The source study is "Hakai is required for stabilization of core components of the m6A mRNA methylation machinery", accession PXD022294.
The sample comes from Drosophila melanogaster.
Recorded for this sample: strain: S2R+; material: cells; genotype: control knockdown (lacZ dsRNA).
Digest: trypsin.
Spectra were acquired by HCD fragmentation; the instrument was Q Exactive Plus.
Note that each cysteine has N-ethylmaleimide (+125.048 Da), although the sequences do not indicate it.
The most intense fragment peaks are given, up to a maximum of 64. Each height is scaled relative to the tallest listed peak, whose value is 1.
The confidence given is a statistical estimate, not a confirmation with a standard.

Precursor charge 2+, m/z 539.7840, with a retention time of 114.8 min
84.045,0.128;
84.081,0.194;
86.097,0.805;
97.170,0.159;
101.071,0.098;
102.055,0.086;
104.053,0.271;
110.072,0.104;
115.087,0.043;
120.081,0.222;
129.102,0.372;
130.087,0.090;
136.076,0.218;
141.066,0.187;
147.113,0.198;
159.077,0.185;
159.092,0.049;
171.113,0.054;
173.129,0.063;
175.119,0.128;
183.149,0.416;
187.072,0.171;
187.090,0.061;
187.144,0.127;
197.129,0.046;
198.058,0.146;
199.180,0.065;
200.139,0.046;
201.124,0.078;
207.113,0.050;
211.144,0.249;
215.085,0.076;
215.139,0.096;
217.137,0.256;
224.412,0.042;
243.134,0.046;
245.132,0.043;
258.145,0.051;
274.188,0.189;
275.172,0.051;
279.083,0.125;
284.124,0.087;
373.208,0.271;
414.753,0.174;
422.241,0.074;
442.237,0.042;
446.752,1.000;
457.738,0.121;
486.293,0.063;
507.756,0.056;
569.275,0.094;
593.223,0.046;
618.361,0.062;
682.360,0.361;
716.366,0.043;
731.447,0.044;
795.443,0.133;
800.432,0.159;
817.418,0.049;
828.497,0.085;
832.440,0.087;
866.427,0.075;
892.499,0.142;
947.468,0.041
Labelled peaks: 84.05: Q-NH3 immonium, 84.08: K-NH3 immonium, 86.10: L/I immonium, 101.07: Q immonium, 104.05: M immonium, 120.08: F immonium, 129.10: y1-H2O, 130.09: y1-NH3, 147.11: y1, 159.08: a2, 183.15: internal PI-CO, 187.07: b2, 211.14: internal PI, 258.15: y2-NH3, 275.17: y2, 284.12: b3, 414.75: y7-CH4SO++, 422.24: y3, 446.75: y7++, 569.28: y4, 618.36: y5-CH4SO, 682.36: y5, 731.45: y6-CH4SO, 795.44: y6, 828.50: y7-CH4SO, 892.50: y7
Call: ADPILM[Oxidation]FQK, 0.95; ADPLIM[Oxidation]FQK, 0.05
The sequence fits with Ile and with Leu.
Mods: oxidation on M6 | Precursor mass error: +0.5 ppm | Share of listed intensity explained: 61% | Bond coverage: 7 of 8 | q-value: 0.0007 | Neutral mass: 1077.553 Da | Order taken from the database: A1-D2
Likely also present: M[Oxidation]MWQIPEK [z=2] - 279.08: b2, 373.21: y3, 486.29: y4, 593.22: b4, 800.43: y6